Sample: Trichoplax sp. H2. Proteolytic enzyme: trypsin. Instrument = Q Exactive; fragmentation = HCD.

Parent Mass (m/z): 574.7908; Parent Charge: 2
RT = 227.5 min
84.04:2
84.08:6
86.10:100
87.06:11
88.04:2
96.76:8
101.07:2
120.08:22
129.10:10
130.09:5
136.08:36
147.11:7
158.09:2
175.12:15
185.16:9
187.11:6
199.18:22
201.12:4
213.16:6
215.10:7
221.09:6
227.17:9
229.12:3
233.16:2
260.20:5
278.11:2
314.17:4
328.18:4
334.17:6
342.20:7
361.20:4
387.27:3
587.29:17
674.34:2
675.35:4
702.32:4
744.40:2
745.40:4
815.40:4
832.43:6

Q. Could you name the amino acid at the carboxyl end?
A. R, arginine.

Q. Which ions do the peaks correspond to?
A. E-H2O immonium at 84.04, L/I immonium at 86.10, D immonium at 88.04, Y immonium at 136.08, y1-NH3+ at 158.09, y1+ at 175.12, internal LL-CO at 199.18, internal LD-CO at 201.12, b2+ at 221.09, internal LL at 227.17, internal LD at 229.12, b3+ at 334.17, internal LLD at 342.20, y2+ at 361.20, y4+ at 587.29, y5+ at 702.32, y6+ at 815.40

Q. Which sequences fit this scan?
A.
  YGLLDPEWR [0.99]

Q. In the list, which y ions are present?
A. y1, y2, y4, y5 and y6.

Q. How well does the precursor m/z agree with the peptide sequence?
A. Calc. m/z 574.7904, error +0.7 ppm.